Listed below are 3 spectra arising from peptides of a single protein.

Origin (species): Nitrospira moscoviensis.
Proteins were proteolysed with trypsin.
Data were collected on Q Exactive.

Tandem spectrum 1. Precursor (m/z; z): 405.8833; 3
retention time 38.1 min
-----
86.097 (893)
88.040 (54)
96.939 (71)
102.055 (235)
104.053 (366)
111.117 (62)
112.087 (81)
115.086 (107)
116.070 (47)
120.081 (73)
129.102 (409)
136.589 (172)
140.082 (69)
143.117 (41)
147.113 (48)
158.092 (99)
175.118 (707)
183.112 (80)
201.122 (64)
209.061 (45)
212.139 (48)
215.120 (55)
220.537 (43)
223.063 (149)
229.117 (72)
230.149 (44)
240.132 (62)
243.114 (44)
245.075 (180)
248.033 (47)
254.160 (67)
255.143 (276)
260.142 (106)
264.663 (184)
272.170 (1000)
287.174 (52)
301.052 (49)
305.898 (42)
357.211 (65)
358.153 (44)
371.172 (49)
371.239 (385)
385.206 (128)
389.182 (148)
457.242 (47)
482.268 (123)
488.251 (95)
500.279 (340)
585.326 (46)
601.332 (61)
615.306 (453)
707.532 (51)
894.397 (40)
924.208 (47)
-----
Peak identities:
- L/I immonium, 86.097
- D immonium, 88.040
- E immonium, 102.055
- M immonium, 104.053
- R-NH3 immonium, 112.087
- y2++, 136.589
- y1-NH3, 158.092
- y1, 175.118
- internal EV-CO, 201.122
- internal EV, 229.117
- b2-NH3, 243.114
- internal DE, 245.075
- y2-H2O, 254.160
- y2-NH3, 255.143
- b2, 260.142
- y2, 272.170
- internal KEV, 357.211
- b3-H2O, 371.172
- y3, 371.239
- b3, 389.182
- y4-H2O, 482.268
- b4, 488.251
- y4, 500.279
- b5, 601.332
- y5, 615.306
Putative peptide: MKEVLDEVPR - 0.98

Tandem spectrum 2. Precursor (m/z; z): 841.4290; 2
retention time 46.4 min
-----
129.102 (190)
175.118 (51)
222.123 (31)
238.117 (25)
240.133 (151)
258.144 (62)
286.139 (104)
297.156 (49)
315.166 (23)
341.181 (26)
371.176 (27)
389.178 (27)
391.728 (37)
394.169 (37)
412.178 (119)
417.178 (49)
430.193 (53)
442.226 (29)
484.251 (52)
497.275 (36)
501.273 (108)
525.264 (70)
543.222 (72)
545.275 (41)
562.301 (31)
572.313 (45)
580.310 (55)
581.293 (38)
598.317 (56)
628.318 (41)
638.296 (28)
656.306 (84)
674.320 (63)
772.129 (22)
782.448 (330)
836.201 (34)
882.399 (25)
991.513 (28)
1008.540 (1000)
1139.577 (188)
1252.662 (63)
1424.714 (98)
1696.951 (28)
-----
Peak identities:
- y1, 175.118
- b2-H2O, 240.133
- b2, 258.144
- internal GDL, 286.139
- b3-H2O, 297.156
- b3, 315.166
- y8++, 391.728
- b4-H2O, 412.178
- internal GDLM, 417.178
- b4, 430.193
- y5-NH3, 484.251
- y5, 501.273
- b5-H2O, 525.264
- y6, 572.313
- b6-H2O, 656.306
- b6, 674.320
- y8, 782.448
- b8-H2O, 882.399
- y10-NH3, 991.513
- y10, 1008.540
- y11, 1139.577
- y12, 1252.662
- y14, 1424.714
Putative peptide: EKGDLMPEPLAPSAAR - 0.99

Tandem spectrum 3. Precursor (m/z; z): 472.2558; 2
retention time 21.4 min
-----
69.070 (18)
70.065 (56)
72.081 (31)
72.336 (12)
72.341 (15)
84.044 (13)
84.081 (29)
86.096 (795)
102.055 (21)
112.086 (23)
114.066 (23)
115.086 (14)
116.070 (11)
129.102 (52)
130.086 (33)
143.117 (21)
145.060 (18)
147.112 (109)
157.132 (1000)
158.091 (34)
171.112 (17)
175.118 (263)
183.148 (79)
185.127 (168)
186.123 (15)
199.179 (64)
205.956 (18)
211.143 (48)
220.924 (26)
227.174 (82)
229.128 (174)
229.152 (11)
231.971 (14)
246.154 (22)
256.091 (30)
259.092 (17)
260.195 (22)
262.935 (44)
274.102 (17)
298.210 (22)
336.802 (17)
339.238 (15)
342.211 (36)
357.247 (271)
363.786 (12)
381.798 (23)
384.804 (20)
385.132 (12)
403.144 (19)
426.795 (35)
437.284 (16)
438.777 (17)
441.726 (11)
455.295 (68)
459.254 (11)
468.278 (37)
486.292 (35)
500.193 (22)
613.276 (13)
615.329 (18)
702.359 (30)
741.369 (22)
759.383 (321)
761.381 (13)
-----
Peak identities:
- P immonium, 70.065
- E-H2O immonium, 84.044
- K-NH3 immonium, 84.081
- L/I immonium, 86.096
- E immonium, 102.055
- y1-H2O, 129.102
- y1-NH3, 130.086
- internal IG-CO, 143.117
- internal GS, 145.060
- y1, 147.112
- a2, 157.132
- internal IG, 171.112
- internal PI-CO, 183.148
- b2, 185.127
- internal PI, 211.143
- internal GSE-H2O, 256.091
- internal EE, 259.092
- y2, 260.195
- internal GSE, 274.102
- y3-H2O, 339.238
- y3, 357.247
- internal GSEE, 403.144
- y4-H2O, 468.278
- y4, 486.292
- y5, 615.329
- y6, 702.359
- y7-H2O, 741.369
- y7, 759.383
Putative peptide: AIGSEEPIK - 0.99

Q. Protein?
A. Pyruvate carboxylase subunit B (pycB, A0A0K2G978).

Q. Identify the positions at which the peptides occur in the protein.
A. MKEVLDEVPR (358-367), AIGSEEPIK (429-437), EKGDLMPEPLAPSAAR (483-498).

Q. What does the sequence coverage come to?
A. covered=35; length=651 residues; coverage=5%